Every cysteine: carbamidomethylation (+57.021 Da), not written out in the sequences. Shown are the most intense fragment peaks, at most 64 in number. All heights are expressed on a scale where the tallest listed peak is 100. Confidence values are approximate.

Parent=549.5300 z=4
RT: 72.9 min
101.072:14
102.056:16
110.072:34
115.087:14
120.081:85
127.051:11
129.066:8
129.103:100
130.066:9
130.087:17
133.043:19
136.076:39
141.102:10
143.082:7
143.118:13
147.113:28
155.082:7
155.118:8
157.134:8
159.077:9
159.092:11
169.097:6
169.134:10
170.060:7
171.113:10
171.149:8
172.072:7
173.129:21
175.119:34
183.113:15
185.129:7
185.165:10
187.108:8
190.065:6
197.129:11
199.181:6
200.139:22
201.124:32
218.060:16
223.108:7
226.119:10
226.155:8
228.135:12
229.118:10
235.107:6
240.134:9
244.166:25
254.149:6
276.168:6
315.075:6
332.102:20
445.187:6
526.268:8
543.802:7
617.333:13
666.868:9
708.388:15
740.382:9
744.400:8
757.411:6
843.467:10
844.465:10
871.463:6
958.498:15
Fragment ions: {"147.113": "y1", "244.166": "y2", "187.108": "y3++", "744.400": "y6", "843.467": "y7", "958.498": "y8", "543.802": "y9++", "617.333": "y10++", "666.868": "y11++", "740.382": "y12++", "218.060": "b2", "332.102": "b3", "445.187": "b4", "129.103": "y1-H2O", "130.087": "y1-NH3", "226.155": "y2-H2O", "708.388": "y12-CH4SO++", "315.075": "b3-NH3", "133.043": "a1", "190.065": "a2", "102.056": "imm E", "120.081": "imm F", "844.465": "y7 M+1"}
Suggested sequence: CGNIASIM(ox)VFKDVNTREPK - confident, 99%
PTMs: oxidation on M8; Precursor mass error: +1.6 ppm; From protein: Serine/threonine-protein phosphatase 6 catalytic subunit (PPP6C, O00743); Protein positions: 265-283; Species: Homo sapiens; Observed mass: 2194.091 Da

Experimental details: The sample analysed here came from Homo sapiens. Experimental condition: material: peripheral blood mononuclear cells; treatment: untreated control; extract: cytoplasmic proteins; method: LC-MS/MS, Q Exactive. The peptides come from proteins digested with trypsin. How were the ions fragmented? By HCD.